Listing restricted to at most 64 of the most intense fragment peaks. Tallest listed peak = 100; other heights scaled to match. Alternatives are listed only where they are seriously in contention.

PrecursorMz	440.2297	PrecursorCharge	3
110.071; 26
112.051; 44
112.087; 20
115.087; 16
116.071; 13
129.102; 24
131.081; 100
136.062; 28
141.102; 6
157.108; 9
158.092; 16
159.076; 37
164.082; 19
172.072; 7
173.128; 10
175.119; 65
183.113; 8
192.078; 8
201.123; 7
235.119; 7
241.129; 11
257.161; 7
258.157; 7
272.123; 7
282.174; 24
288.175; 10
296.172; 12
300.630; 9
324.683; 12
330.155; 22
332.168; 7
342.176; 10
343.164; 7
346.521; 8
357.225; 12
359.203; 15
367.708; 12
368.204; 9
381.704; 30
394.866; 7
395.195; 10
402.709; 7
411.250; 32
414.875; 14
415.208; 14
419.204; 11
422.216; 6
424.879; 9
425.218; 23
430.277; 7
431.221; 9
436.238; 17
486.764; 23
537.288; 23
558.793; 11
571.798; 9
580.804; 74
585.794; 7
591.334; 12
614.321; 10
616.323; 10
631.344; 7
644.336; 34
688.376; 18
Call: SASTTARPSTPSR
Confidence in the match: 0.99
Mods: none
Share of listed intensity explained: 42%
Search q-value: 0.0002
From protein: Kinesin heavy chain (kin, P48467)
Taxon: Neurospora crassa
Precursor neutral mass: 1317.667 Da
Order taken from the database: A6-R7, P8-T10, P11-S12
Fragment annotation:
imm(R-NH3): 112.087
a2: 131.081
y1-H2O: 157.108
y1-NH3: 158.092
b2: 159.076
y1: 175.119
y3-NH3: 342.176
y3: 359.203
y8²⁺: 436.238
y9²⁺: 486.764
y10²⁺: 537.288
y11-H2O²⁺: 571.798
y11²⁺: 580.804
y12²⁺: 616.323
y6: 644.336

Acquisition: The sample under study is from Neurospora crassa. The sample: strain: FGSC 2489; genotype: wild type; medium: Vogel's salts, pre-grown on 2% sucrose; treatment: glucomannodextrins; dose: 2 mM; time: 2 minute. Enzyme used for proteolysis: trypsin. The measurements were made on Q Exactive.